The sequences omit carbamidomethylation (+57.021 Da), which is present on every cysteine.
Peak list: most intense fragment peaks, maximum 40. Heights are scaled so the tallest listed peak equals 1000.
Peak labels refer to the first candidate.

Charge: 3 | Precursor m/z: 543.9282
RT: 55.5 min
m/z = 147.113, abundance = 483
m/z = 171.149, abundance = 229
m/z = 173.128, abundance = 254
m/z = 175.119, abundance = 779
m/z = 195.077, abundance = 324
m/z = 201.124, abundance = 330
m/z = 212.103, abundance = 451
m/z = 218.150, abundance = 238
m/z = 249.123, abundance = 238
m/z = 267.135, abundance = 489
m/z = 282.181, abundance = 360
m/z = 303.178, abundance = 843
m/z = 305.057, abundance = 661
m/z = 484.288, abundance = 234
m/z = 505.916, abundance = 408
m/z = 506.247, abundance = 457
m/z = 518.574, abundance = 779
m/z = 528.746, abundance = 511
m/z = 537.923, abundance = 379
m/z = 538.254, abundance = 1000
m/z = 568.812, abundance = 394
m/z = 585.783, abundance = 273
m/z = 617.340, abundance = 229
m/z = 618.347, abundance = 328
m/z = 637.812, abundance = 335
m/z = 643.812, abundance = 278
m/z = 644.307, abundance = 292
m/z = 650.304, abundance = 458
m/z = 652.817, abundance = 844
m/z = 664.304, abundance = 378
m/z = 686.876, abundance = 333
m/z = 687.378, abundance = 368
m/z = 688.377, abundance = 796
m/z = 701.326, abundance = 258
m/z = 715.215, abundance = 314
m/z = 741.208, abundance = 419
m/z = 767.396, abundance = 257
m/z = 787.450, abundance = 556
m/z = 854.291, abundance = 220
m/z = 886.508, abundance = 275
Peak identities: y1 = 175.119, y2 = 303.178, y11++ = 652.817, y13+++ = 505.916, b2 = 212.103, y11-H2O++ = 643.812, y11-NH3++ = 644.307, y12-NH3++ = 701.326, b2-NH3 = 195.077, precursor-H2O+++ = 537.923, precursor-NH3+++ = 538.254, internal-ALP = 282.181, y13+++ M+1 = 506.247
Rank 1: NPNPSALPQLQEQR and a calcium ion in place of two protons (+37.947 Da), position not fixed by the fragments
Confidence: 0.35

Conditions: In terms of species, the sample is from Mus musculus. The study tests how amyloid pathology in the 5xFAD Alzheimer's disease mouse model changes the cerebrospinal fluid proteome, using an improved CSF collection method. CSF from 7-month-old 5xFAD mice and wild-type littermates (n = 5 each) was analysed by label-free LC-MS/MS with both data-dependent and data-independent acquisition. Sample details: material: cerebrospinal fluid. Protein digestion was performed with trypsin. MS/MS on Q Exactive HF, fragmentation by HCD.